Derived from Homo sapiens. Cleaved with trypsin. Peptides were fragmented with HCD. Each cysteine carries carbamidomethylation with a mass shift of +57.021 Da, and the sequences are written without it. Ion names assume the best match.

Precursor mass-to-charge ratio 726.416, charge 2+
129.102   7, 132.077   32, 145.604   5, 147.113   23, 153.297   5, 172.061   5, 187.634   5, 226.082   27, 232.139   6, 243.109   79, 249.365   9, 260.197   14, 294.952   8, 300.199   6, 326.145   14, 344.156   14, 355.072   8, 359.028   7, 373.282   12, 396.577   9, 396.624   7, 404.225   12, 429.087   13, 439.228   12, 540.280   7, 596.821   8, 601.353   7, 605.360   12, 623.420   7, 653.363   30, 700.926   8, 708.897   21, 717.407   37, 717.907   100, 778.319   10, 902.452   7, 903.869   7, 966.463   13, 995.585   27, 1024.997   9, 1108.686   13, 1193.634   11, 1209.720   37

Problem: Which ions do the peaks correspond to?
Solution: 147.113 (y1) | 260.197 (y2) | 373.282 (y3) | 623.420 (y5) | 995.585 (y8) | 1108.686 (y9) | 1209.720 (y10) | 605.360 (y10²⁺) | 243.109 (b2) | 344.156 (b3) | 966.463 (b8) | 540.280 (b9²⁺) | 596.821 (b10²⁺) | 653.363 (b11²⁺) | 129.102 (y1-H2O) | 226.082 (b2-NH3) | 326.145 (b3-H2O) | 439.228 (b4-H2O) | 717.407 (prec-H2O²⁺) | 717.907 (prec-NH3²⁺)

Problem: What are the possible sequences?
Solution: NQTLDEKHLLLK (near certain, 99%)

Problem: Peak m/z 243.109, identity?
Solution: Ion b2 is the peak at m/z 243.109: the first 2 residues (NQ), charge 1+.

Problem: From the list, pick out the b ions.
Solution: b2, b3, b8, b9, b10 and b11.

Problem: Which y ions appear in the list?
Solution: y1, y2, y3, y5, y8, y9 and y10.

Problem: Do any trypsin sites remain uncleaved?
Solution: 1, located after K7.